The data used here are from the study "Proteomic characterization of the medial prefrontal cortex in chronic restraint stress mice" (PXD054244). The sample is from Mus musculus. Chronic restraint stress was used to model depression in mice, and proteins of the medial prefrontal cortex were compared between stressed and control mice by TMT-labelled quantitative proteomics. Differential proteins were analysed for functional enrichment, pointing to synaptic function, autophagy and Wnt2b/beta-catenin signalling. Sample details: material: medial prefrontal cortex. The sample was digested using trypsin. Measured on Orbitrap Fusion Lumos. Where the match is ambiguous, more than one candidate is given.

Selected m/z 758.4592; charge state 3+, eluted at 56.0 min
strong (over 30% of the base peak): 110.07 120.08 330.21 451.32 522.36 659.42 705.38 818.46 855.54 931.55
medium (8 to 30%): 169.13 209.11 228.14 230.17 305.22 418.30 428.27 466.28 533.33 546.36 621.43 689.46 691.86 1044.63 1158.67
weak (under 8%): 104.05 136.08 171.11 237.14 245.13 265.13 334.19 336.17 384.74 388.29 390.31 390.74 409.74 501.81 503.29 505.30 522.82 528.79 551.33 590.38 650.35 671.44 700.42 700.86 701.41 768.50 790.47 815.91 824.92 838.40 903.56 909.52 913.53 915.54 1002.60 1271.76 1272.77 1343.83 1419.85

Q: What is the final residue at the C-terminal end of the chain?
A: Lysine (K)

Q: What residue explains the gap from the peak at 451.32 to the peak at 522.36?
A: The two peaks differ by 71.04; this matches alanine (A), residue mass 71.04.

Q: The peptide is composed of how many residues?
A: A total of 16 residues.

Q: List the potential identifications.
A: [+304.2071]-LDGDIILGGLFPVHAK[+304.2071] [0.99]

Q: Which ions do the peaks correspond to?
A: 110.07 is immonium H | 120.08 is immonium F | 171.11 is LG internal | 209.11 is HA internal | 228.14 is LGG internal | 237.14 is VH internal | 245.13 is FP internal | 305.22 is whole tag | 330.21 is y3²⁺ | 334.19 is PVH internal | 390.31 is a1 | 418.30 is b1 | 428.27 is y5²⁺ | 451.32 is y1 | 501.81 is y6²⁺ | 522.36 is y2 | 533.33 is b2 | 659.42 is y3 | 705.38 is b4 | 790.47 is a5 | 818.46 is b5 | 855.54 is y5 | 903.56 is a6 | 913.53 is b6-H2O | 931.55 is b6 | 1002.60 is y6 | 1044.63 is b7 | 1158.67 is b9 | 1271.76 is b10 | 1272.77 is b10 M+1

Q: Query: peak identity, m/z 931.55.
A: The peak at m/z 931.55 belongs to b6, i.e. the first 6 residues (LDGDII), charge 1+.

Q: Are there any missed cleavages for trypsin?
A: No missed cleavages.

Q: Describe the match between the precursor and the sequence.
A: Expected m/z 758.4553; deviation +5.2 ppm.